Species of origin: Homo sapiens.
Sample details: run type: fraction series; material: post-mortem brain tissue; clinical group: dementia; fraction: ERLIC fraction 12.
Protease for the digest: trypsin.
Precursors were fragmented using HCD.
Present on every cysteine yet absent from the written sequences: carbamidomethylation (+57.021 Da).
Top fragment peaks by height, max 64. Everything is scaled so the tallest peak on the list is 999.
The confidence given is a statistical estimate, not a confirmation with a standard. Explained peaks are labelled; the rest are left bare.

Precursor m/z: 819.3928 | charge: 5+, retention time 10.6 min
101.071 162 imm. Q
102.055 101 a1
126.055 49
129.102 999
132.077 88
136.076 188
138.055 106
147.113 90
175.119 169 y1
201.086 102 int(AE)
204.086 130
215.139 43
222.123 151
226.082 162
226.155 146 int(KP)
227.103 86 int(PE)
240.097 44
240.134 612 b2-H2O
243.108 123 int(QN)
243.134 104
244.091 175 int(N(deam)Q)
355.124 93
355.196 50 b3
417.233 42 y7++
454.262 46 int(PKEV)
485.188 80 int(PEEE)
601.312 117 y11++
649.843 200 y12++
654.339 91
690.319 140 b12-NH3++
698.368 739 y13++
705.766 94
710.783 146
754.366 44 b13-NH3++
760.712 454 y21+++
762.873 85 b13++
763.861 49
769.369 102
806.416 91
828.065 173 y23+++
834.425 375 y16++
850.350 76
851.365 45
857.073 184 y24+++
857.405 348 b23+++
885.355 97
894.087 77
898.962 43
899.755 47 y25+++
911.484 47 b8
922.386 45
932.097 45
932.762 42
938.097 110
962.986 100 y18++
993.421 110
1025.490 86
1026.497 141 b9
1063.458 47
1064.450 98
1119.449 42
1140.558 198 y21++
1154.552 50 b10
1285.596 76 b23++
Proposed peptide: EKPKEVAEN(deam)QQNQSSDPEEEKGSQPPPAAESQSSLRR
Reliability: 50%
Alternative assignments: EKPKEVAENQQN(deam)QSSDPEEEKGSQPPPAAESQSSLRR - 15%; EKPKEVAENQ(deam)QNQSSDPEEEKGSQPPPAAESQSSLRR - 10%; EKPKEVAENQQ(deam)NQSSDPEEEKGSQPPPAAESQSSLRR - 5%; another sequence or form - 20%
Localization is not certain.